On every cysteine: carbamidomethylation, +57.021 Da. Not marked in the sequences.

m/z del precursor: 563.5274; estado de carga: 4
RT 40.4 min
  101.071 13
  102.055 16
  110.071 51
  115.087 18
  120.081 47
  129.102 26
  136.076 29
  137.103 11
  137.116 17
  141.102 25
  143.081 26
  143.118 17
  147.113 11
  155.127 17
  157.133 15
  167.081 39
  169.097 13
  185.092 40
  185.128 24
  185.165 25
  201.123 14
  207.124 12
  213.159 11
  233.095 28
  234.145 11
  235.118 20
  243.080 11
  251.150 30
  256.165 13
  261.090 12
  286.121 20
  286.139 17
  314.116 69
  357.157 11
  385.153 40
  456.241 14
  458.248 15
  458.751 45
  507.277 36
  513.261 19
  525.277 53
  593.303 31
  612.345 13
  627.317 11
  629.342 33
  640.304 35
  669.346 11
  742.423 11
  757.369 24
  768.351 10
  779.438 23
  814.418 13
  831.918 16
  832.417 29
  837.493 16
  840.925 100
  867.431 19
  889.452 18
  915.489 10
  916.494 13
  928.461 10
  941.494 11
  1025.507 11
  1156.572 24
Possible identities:
#1 EMAAAPPGRFNIENIDGPHSK - 0.90
Mods: none
Molecular formula: C97H151N29O31S
Calculated monoisotopic mass: 2250.0852 Da
Mass error: -2.1 ppm
Organism: Homo sapiens
Precursor neutral mass: 2250.080 Da
Ions assigned: a1 (102.055); immonium H (110.071); internal AA-CO (115.087); immonium F (120.081); y1-H2O (129.102); internal AP-CO (141.102); internal AA (143.081); y1 (147.113); internal AP (169.097); internal PH-CO (207.124); a2 (233.095); y2 (234.145); internal PH (235.118); b2-H2O (243.080); b2 (261.090); internal IDG (286.139); b3-H2O (314.116); b4-H2O (385.153); internal PGRF (458.248); y5 (525.277); y16(3+) (593.303); y6 (640.304); internal PPGRFN (669.346); y15-H2O(2+) (831.918); y15-NH3(2+) (832.417); y15(2+) (840.925); y8 (867.431); y16(2+) (889.452)

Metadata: Species: Homo sapiens. Sample details: strain: HEK293; material: cells; extract: total proteome; method: SILAC labelling; fraction: 14. Proteins were subjected to digestion with trypsin. How were the ions fragmented? By HCD.